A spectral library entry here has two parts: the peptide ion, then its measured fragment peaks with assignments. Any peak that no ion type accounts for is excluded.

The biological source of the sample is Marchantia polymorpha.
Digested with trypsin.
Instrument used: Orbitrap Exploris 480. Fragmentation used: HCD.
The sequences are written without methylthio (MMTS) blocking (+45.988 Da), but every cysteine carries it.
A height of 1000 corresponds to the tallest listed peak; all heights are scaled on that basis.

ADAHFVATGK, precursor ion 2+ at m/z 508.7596
129.10 ... 935 [y1-18]
130.09 ... 576 [y1-17]
147.11 ... 553 [y1]
159.08 ... 181 [a2]
181.11 ... 279 [int. AH-28]
186.12 ... 334 [y2-18]
187.07 ... 263 [b2]
204.13 ... 737 [y2]
209.10 ... 446 [int. AH]
247.14 ... 147 [int. FV]
257.14 ... 91 [int. HF-28]
285.13 ... 220 [int. HF]
305.18 ... 500 [y3]
356.17 ... 225 [int. AHF]
358.21 ... 131 [y4-18]
367.17 ... 354 [a4]
376.22 ... 401 [y4]
380.21 ... 866 [y7(2+)]
384.20 ... 110 [int. HFV]
395.17 ... 393 [b4]
415.73 ... 425 [y8(2+)]
455.24 ... 189 [int. AHFV]
473.24 ... 152 [y9(2+)]
475.29 ... 323 [y5]
499.76 ... 100 [precursor-18(2+)]
514.24 ... 216 [a5]
542.23 ... 506 [b5]
613.31 ... 153 [a6]
622.35 ... 1000 [y6]
641.30 ... 411 [b6]
712.34 ... 263 [b7]
759.41 ... 233 [y7]
Posterior probability: 0.99

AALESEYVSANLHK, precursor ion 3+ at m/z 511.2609
129.10 ... 148 [y1-18]
136.08 ... 708 [Imm-Y]
143.08 ... 376 [b2]
147.11 ... 138 [y1]
266.16 ... 124 [y2-18]
284.17 ... 326 [y2]
380.14 ... 158 [int. SEY]
582.33 ... 170 [y5]
669.37 ... 1000 [y6]
768.43 ... 495 [y7]
931.50 ... 354 [y8]
1147.57 ... 188 [y10]
Posterior probability: 0.99

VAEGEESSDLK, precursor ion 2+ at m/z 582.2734
129.10 ... 104 [y1-18]
130.09 ... 56 [y1-17]
143.12 ... 1000 [a2]
147.11 ... 171 [y1]
169.06 ... 89 [int. EG-18]
171.11 ... 826 [b2]
173.09 ... 168 [int. AE-28]
187.07 ... 92 [int. EG]
201.09 ... 195 [int. AE]
258.11 ... 43 [int. AEG]
260.20 ... 303 [y2]
290.10 ... 49 [int. SSD]
298.10 ... 110 [int. EGE-18]
300.16 ... 64 [b3]
316.11 ... 71 [int. EGE]
375.22 ... 105 [y3]
387.15 ... 34 [int. AEGE]
419.14 ... 40 [int. ESSD]
462.25 ... 190 [y4]
549.29 ... 371 [y5]
660.32 ... 75 [y6-18]
678.33 ... 284 [y6]
789.36 ... 34 [y7-18]
807.37 ... 130 [y7]
846.38 ... 46 [y8-18]
864.39 ... 800 [y8]
975.42 ... 213 [y9-18]
993.44 ... 651 [y9]
1064.47 ... 501 [y10]
Posterior probability: 0.99